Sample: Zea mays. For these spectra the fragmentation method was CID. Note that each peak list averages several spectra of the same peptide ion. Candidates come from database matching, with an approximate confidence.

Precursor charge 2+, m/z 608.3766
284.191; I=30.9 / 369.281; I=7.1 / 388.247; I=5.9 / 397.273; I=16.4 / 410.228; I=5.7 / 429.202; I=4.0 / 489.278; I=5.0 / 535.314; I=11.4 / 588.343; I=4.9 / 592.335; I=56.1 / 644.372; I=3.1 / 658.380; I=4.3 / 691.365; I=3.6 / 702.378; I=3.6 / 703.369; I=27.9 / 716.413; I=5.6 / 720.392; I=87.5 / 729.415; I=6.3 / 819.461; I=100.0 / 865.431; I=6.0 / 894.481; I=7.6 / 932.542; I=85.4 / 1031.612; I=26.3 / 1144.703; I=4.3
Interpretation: ALVLVQGFLAGK
Chance of being right: 99%
Not ruled out: none close
Formula: C58H98N14O14
Bond coverage: 8 of 11
Ion assignments:
- y4, 388.247
- y5, 535.314
- y6, 592.335
- y7, 720.392
- y8, 819.461
- y8(2+), 410.228
- y9, 932.542
- y10, 1031.612
- y11, 1144.703
- b3, 284.191
- b4, 397.273
- y7-NH3, 703.369
- a4, 369.281